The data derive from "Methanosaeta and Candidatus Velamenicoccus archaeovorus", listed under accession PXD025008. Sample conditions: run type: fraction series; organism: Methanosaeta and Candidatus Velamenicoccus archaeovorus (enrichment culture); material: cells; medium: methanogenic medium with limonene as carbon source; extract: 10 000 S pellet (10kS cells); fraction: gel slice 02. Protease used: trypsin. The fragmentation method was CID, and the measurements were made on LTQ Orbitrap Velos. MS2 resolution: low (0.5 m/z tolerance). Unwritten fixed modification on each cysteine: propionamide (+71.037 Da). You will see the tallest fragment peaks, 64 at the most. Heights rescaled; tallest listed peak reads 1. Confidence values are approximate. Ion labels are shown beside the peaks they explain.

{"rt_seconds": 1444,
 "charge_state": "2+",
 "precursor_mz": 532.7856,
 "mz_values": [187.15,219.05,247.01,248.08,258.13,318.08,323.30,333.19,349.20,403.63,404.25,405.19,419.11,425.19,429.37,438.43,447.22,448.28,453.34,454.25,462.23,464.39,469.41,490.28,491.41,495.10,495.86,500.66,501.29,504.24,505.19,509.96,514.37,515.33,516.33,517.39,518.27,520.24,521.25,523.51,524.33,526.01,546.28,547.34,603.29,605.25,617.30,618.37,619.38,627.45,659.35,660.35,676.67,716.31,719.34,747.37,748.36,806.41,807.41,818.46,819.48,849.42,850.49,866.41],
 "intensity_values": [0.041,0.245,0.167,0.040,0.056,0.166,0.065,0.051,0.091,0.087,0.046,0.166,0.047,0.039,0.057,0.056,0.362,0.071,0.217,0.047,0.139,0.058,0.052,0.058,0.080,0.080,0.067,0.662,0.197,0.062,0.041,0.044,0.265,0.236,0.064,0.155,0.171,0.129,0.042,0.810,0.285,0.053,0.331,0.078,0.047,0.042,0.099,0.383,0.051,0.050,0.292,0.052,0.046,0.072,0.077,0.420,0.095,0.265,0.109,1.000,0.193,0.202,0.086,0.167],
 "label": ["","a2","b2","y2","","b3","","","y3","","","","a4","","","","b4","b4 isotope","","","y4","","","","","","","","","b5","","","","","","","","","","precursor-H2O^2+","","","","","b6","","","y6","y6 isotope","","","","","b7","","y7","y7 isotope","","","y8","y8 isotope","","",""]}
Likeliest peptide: M(+15.99)VAEGVLTTK
P(correct): 99%
Elemental formula: C45H81N11O16S | Monoisotopic mass: 1063.5583 Da | Share of listed intensity explained: 45% | Precursor neutral mass: 1063.557 Da | Stretches of unproven order: M1-V2, T9-K10